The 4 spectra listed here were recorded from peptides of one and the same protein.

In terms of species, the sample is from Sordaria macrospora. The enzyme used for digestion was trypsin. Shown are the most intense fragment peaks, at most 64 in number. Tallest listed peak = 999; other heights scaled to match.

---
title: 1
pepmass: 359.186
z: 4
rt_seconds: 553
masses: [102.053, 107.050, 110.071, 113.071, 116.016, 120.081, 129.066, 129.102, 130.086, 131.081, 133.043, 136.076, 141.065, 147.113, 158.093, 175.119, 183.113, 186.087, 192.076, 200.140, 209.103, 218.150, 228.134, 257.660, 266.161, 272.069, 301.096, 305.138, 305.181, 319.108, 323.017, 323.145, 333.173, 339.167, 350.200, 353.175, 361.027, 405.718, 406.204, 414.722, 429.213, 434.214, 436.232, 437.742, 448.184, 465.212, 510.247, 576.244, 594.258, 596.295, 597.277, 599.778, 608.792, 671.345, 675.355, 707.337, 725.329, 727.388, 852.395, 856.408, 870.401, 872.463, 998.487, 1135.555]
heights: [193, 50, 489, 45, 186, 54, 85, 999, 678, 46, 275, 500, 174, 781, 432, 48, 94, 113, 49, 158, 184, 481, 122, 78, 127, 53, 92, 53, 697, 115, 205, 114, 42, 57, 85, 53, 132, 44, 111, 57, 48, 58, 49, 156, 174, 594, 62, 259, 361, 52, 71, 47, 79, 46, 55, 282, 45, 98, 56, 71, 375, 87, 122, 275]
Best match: INAHKYLEC(+57.02)SAK [high]
Assignments: immonium E at 102.05, immonium H at 110.07, y1-H2O+ at 129.10, y1-NH3+ at 130.09, immonium C(cam) at 133.04, immonium Y at 136.08, y1+ at 147.11, int NA-CO at 158.09, int NA at 186.09, a2+ at 200.14, int AH at 209.10, y2+ at 218.15, b2+ at 228.13, int HK at 266.16, int C(+57.02)SA-H2O at 301.10, y3+ at 305.18, int C(+57.02)SA at 319.11, int NAH at 323.15, b4+ at 436.23, y4-NH3+ at 448.18, y4+ at 465.21, y5-H2O+ at 576.24, y5+ at 594.26, b10++ at 608.79, y6+ at 707.34, b6+ at 727.39, y7-H2O+ at 852.40, y7+ at 870.40, y8+ at 998.49, y9+ at 1135.56

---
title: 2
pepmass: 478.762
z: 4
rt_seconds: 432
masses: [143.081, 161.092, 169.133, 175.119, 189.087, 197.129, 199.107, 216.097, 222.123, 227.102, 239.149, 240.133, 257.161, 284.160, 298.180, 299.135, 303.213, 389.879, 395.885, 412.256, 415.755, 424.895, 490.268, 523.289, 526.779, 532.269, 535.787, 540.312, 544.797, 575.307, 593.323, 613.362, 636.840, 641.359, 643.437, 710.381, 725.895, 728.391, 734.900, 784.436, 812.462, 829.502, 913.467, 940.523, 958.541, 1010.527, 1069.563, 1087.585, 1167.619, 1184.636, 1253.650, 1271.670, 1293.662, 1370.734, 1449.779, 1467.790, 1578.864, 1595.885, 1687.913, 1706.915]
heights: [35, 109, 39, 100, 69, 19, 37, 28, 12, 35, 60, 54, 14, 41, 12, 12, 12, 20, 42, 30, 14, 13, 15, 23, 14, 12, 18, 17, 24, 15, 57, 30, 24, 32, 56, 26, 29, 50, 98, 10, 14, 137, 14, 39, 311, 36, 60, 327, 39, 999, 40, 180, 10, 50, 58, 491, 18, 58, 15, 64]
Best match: TSQKPVSPEEGEALRKR [high]
Assignments: a2+ at 161.09, int PV-CO at 169.13, y1+ at 175.12, b2+ at 189.09, int PV at 197.13, int PE-CO at 199.11, int SQ at 216.10, int PE at 227.10, int QK at 257.16, int PVS at 284.16, b3-H2O+ at 299.14, y2+ at 303.21, int KPVS at 412.26, y9-NH3++ at 535.79, a6+ at 613.36, b6+ at 641.36, y5+ at 643.44, b7-H2O+ at 710.38, b7+ at 728.39, y7+ at 829.50, y8-H2O+ at 940.52, y8+ at 958.54, y9+ at 1087.59, y10-NH3+ at 1167.62, y10+ at 1184.64, y11-H2O+ at 1253.65, y11+ at 1271.67, y12+ at 1370.73, y13-H2O+ at 1449.78, y13+ at 1467.79, y14-NH3+ at 1578.86, y14+ at 1595.89, y15-NH3+ at 1706.92

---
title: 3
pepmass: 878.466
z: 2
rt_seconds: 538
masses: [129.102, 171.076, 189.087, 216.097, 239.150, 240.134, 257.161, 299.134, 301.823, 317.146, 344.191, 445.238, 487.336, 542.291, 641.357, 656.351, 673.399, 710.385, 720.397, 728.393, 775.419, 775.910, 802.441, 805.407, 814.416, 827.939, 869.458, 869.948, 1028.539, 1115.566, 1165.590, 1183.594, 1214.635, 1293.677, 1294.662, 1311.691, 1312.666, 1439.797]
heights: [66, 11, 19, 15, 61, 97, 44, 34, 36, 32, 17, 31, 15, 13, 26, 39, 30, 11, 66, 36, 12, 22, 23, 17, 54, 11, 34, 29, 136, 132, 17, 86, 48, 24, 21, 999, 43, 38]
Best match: TSQKPVSPEEGEALRK [high]
Assignments: y1-H2O+ at 129.10, b2-H2O+ at 171.08, b2+ at 189.09, int SQ at 216.10, int QK at 257.16, b3-H2O+ at 299.13, b3+ at 317.15, int SQK at 344.19, b4+ at 445.24, y4+ at 487.34, b5+ at 542.29, b6+ at 641.36, y12++ at 656.35, y6+ at 673.40, b7-H2O+ at 710.39, y13++ at 720.40, b7+ at 728.39, y14-H2O++ at 775.42, y14-NH3++ at 775.91, y7+ at 802.44, b15++ at 805.41, y15++ at 827.94, prec-H2O++ at 869.46, prec-NH3++ at 869.95, y9+ at 1028.54, y10+ at 1115.57, y11+ at 1214.64, y12-H2O+ at 1293.68, y12-NH3+ at 1294.66, y12+ at 1311.69, y13+ at 1439.80

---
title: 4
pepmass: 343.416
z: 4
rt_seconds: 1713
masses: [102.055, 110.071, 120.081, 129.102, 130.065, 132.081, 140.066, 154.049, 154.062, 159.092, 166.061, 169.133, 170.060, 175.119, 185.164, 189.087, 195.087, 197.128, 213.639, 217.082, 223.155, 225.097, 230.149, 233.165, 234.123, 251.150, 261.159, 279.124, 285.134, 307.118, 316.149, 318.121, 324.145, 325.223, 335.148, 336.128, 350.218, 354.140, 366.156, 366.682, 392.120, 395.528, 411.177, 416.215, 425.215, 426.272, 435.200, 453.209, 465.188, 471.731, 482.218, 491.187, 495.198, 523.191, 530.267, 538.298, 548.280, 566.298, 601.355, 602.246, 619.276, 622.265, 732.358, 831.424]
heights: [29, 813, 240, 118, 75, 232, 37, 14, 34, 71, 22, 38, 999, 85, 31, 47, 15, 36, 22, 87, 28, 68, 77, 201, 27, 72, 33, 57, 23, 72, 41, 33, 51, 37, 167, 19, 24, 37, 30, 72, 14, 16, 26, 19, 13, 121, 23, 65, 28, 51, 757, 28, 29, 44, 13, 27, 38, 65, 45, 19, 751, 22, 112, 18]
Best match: WHSEVLHFC(+57.02)R [high]
Assignments: immonium E at 102.06, immonium H at 110.07, immonium F at 120.08, immonium W at 159.09, y1+ at 175.12, int SE-CO at 189.09, int SE at 217.08, int LH-CO at 223.16, int HS at 225.10, int LH at 251.15, int HF at 285.13, int SEV at 316.15, y2-NH3+ at 318.12, b2+ at 324.15, y2+ at 335.15, int HSE-H2O at 336.13, int VLH at 350.22, int HSE at 354.14, y5++ at 366.68, y9+++ at 395.53, b3+ at 411.18, y6++ at 416.22, int HSEV at 453.21, y3-NH3+ at 465.19, y7-H2O++ at 471.73, y3+ at 482.22, y4-NH3+ at 602.25, y4+ at 619.28, y5+ at 732.36, y6+ at 831.42

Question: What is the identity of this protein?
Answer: RHO1 protein (SMACR_06239, A0A8S8ZPP4).

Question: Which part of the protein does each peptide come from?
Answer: WHSEVLHFCR (100-109), TSQKPVSPEEGEALRK (135-150), TSQKPVSPEEGEALRKR (135-151), INAHKYLECSAK (152-163).

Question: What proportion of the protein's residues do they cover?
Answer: The peptides cover 39 of the 195 residues, i.e. 20%.